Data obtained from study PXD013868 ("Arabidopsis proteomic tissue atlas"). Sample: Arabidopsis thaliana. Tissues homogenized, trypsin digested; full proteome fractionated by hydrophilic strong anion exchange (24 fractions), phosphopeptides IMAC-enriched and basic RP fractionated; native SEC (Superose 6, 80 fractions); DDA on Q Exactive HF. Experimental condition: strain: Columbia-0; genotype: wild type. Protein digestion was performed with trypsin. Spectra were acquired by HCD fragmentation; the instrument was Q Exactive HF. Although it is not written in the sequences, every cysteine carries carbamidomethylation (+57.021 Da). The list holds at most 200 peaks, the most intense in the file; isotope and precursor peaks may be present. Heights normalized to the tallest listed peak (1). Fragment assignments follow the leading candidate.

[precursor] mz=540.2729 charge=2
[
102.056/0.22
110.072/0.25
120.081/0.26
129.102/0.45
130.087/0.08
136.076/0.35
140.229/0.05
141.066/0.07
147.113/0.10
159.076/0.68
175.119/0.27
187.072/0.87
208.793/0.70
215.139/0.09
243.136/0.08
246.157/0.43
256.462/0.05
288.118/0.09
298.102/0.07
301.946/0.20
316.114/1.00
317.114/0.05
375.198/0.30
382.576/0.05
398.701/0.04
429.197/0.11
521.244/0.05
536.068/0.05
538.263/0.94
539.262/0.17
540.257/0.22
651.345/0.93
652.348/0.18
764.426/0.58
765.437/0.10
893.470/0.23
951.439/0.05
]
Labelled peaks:
102.056 → E immonium
136.076 → Y immonium
159.076 → a2
175.119 → y1
187.072 → b2
215.139 → int. EL-CO
243.136 → int. EL
246.157 → y2
288.118 → a3
298.102 → b3-H2O
316.114 → b3
317.114 → b3 iso1
375.198 → y3
429.197 → b4
538.263 → y4
539.262 → y4 iso1
651.345 → y5
652.348 → y5 iso1
764.426 → y6
893.470 → y7
What it could be:
  DAELLYEAR (very strong, 99%)
Modified residues: none
Molecular formula: C47H74N12O17
Calculated mass: 1078.5295 Da
Bonds covered: 7 of 8
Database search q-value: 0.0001
From protein: GATA-type transcription activator N-terminal domain-containing protein (At3g56290, A0A384KZA2)
Organism: Arabidopsis thaliana